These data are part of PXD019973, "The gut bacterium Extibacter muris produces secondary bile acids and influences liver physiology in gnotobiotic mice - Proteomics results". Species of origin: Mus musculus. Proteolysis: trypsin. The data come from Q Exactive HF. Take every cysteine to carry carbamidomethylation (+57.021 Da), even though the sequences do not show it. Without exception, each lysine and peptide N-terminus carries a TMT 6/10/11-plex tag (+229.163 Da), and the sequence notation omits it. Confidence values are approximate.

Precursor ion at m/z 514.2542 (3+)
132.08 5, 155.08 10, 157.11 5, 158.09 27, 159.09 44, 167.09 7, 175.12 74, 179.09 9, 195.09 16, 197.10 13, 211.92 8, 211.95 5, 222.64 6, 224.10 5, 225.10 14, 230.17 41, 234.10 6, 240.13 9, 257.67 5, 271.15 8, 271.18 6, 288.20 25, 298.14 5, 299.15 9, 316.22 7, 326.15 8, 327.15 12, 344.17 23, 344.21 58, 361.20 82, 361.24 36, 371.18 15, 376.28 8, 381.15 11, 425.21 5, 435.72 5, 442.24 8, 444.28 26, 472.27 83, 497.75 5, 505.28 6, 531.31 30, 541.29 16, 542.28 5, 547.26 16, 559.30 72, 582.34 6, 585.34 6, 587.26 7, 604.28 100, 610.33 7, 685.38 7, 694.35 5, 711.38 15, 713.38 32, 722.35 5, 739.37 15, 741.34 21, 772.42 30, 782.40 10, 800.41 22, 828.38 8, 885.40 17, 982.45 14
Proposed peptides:
1. NQSPGSHGGEWR [0.99]
Mods: only the fixed ones; Mass error: +1.7 ppm; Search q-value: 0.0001; Source protein: Starch-binding domain-containing protein 1 (Stbd1, Q8C7E7); Position in protein: 135-146; Protein's organism: Mus musculus; Observed mass: 1539.741 Da; Order taken from the database: G9-E10
Peak labels:
y1: 175.12
y2: 361.20
y4: 547.26
y5: 604.28
y6: 741.34
y6++: 371.18
y7: 828.38
y8: 885.40
y9: 982.45
b1: 344.21
b2: 472.27
b3: 559.30
b5: 713.38
b6: 800.41
b8++: 497.75
y1-H2O: 157.11
y1-NH3: 158.09
y2-NH3: 344.17
y5-NH3: 587.26
b3-H2O: 541.29
b3-NH3: 542.28
b6-H2O: 782.40
a1: 316.22
a2: 444.28
a3: 531.31
a5: 685.38
a6: 772.42
int(PG): 155.08
int(HG-CO): 167.09
int(HG): 195.09
int(SH-CO): 197.10
int(SH): 225.10
int(HGGE): 381.15
imm(W): 159.09
whole tag: 230.17